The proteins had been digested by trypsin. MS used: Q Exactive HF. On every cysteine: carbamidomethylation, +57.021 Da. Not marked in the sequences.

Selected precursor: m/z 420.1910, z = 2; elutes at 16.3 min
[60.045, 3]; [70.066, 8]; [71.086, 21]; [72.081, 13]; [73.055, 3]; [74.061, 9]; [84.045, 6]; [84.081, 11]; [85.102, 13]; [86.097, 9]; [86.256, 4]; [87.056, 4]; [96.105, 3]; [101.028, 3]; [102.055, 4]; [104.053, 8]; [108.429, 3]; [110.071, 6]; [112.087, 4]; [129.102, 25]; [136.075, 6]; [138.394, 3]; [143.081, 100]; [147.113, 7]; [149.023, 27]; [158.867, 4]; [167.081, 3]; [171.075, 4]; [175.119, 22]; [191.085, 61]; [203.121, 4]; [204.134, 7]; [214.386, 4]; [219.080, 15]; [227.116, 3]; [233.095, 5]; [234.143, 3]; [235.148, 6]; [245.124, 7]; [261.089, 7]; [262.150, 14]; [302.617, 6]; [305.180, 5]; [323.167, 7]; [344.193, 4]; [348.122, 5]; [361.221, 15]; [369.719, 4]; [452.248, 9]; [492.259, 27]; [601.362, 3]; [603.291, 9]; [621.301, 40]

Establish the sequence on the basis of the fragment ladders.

At charge 2+, a precursor m/z of 420.1910 gives a neutral mass of 838.367 Da.

Beginning at water plus a proton (19.018), read the y ions from the C-terminus:
y1 175.119: +156.101 = R
y2 262.150: +87.031 = S
y3 361.221: +99.071 = V
y4 492.259: +131.038 = M
y5 621.301: +129.042 = E
Delta (MH+ - last y): 218.07 = possibly A + M(+15.99), or M + S

b series, N-terminal residue first, counted from a proton (1.007):
b2 219.080: +218.073 = possibly A + M(+15.99), or M + S
b3 348.122: +129.042 = E

From these steps alone: (218.073 Da)EMVSR.

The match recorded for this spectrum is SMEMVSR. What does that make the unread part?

218.073 Da is SM, whose residues add up to 218.073.
Peptide mass: 838.368 Da (calculated).

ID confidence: high, 95%
Ion assignments: 175.119 y1, 262.150 y2, 361.221 y3, 492.259 y4, 621.301 y5, 219.080 b2, 348.122 b3, 245.124 y2-NH3, 344.193 y3-NH3, 603.291 y5-H2O, 60.045 a1, 191.085 a2, 233.095 ME-CO internal, 261.089 ME internal, 72.081 immonium V, 84.045 immonium E-H2O, 102.055 immonium E, 104.053 immonium M, 112.087 immonium R-NH3